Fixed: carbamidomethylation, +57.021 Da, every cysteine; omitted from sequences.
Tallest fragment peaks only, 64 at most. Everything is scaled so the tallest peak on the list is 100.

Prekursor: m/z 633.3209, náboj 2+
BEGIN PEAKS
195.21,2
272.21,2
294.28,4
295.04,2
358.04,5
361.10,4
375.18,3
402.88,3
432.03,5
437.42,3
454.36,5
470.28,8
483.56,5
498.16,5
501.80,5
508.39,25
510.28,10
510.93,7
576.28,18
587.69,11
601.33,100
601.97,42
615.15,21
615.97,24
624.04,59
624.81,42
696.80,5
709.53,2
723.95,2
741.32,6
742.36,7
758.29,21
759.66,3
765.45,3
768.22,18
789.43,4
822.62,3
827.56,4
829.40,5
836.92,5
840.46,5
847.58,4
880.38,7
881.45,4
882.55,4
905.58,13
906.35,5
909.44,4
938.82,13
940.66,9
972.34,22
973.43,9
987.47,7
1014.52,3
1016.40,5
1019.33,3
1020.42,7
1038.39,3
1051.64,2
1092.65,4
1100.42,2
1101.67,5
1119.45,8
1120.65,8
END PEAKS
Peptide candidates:
1) M[+15.9949]VNHFIAE[+14.0157]FK (prob. 90%)
PTMs: oxidation on M1 and methylation on E8
Elemental formula: C59H88N14O15S
Mass error: -0.1 ppm
Explained intensity: 33%
Backbone bonds with an ion: 7 of 9
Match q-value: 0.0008
Species: Homo sapiens
Peak annotations: y2 at 294.28; b3 at 361.10; a4 at 470.28; b4 at 498.16; y4 at 508.39; y8(2+) at 510.28; precursor-18(2+) at 624.04; b6-17 at 741.32; b6 at 758.29; y6 at 768.22; b7 at 829.40; y7 at 905.58; b8 at 972.34; b8 iso1 at 973.43; y8 at 1019.33; b9 at 1119.45

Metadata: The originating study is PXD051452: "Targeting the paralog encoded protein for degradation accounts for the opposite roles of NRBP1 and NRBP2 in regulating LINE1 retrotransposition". The origin of the sample is Homo sapiens. Digestion of the proteins employed trypsin. Fragment masses are of low resolution, good to about 0.5 m/z.